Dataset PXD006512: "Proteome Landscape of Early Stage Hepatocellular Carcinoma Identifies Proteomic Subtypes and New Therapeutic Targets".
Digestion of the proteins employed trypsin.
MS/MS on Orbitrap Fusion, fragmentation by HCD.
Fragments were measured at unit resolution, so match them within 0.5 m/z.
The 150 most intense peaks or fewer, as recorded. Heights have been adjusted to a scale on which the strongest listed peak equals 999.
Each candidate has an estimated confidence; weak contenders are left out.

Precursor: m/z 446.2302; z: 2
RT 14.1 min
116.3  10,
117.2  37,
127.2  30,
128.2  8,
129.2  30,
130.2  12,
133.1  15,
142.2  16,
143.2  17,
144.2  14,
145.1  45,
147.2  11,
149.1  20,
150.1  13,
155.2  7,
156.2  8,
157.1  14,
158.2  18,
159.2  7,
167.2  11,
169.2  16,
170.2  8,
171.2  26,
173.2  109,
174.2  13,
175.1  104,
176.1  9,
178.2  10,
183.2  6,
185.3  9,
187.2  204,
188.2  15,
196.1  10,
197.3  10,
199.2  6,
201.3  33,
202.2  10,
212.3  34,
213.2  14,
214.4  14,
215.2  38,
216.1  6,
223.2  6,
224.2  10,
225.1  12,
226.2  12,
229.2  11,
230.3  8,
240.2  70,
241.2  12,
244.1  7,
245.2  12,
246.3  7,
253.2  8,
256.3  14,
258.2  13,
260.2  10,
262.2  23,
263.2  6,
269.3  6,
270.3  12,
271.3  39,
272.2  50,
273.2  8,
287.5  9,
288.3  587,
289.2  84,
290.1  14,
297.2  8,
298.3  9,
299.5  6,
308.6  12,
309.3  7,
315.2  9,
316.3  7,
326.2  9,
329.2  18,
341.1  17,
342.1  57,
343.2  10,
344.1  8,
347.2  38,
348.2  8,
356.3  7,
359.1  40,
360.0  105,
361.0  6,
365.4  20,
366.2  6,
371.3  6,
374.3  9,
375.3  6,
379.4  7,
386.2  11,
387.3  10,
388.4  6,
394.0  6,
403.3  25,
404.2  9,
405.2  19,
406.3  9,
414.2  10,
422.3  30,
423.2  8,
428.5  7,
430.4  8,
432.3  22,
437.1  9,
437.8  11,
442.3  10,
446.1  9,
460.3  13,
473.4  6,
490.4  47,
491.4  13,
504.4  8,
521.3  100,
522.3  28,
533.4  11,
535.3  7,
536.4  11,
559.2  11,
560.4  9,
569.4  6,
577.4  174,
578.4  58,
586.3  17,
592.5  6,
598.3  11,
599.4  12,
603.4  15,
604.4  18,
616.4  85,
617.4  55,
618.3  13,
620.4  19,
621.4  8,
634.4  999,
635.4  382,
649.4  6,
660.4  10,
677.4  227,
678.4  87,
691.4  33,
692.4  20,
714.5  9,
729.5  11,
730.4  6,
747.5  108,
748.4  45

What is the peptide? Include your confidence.
GSIGSSDIR
P(correct): 0.99

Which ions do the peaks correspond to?
117.2 a2, 127.2 b2-H2O, 145.1 b2, 175.1 y1, 240.2 b3-H2O, 271.3 y2-NH3, 288.3 y2, 403.3 y3, 404.2 y3 M+1, 490.4 y4, 491.4 y4 M+1, 577.4 y5, 578.4 y5 M+1, 616.4 y6-H2O, 634.4 y6, 635.4 y6 M+1, 747.5 y7, 748.4 y7 M+1

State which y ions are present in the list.
y1, y2, y3, y4, y5, y6 and y7.

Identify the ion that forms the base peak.
m/z 634.4, ion y6, the last 6 residues (GSSDIR), charge 1+.

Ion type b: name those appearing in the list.
b2.

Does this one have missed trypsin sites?
Zero missed sites.